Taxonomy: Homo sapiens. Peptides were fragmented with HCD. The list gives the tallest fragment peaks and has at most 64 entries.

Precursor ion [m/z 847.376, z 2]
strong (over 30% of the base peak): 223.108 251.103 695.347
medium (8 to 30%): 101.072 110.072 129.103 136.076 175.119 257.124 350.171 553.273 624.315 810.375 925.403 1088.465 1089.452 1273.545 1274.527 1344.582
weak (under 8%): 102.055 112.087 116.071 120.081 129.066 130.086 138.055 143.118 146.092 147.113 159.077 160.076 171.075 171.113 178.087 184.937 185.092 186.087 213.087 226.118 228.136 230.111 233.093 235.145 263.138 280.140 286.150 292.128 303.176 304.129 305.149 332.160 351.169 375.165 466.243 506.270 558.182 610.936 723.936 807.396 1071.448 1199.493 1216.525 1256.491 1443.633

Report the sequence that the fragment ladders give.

Precursor m/z = 847.376, charge = 2+, neutral mass = 1692.737 Da.

y-ion ladder, read starting at the C-terminus, from H2O plus a proton (19.018):
y1 175.119: +156.101 = R
y2 303.176: +128.057 = Q
y3 466.243: +163.067 = Y
y4 553.273: +87.030 = S
y5 624.315: +71.042 = A
y6 695.347: +71.032 = A
y7 810.375: +115.028 = D
y8 925.403: +115.028 = D
y9 1088.465: +163.062 = Y
y10 1216.525: +128.060 = Q
y11 1273.545: +57.020 = G
y12 1344.582: +71.037 = A
From the final y ion to the full peptide (MH+): 349.16 = an unread stretch

From the N-terminus, the b series, with one proton (1.007) as its origin:
b2 251.103: +250.096 = a mass that would fit S + Y
b3 350.171: +99.068 = V

That gives [gap 250.096]VAGQYDDAASYQR; these steps do not settle the rest.

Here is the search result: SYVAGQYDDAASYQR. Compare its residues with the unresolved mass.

The gap of 250.096 is SY, calculated 250.095.
Whole peptide: calculated 1692.738 Da, measured 1692.737.

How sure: 99%
Fragment assignments:
y1	175.119
y2	303.176
y3	466.243
y4	553.273
y5	624.315
y6	695.347
y7	810.375
y8	925.403
y9	1088.465
y10	1216.525
y11	1273.545
y12	1344.582
b2	251.103
b3	350.171
y2-NH3	286.150
y9-NH3	1071.448
y10-NH3	1199.493
b2-H2O	233.093
b3-H2O	332.160
a2	223.108
int AG	129.066
int VA-CO	143.118
int AS	159.077
int VA	171.113
int GQ	186.087
int VAG	228.136
int AAS	230.111
int YV-CO	235.145
int AGQ	257.124
int YV	263.138
int QY	292.128
Imm-Q	101.072
Imm-R-NH3	112.087
Imm-Y	136.076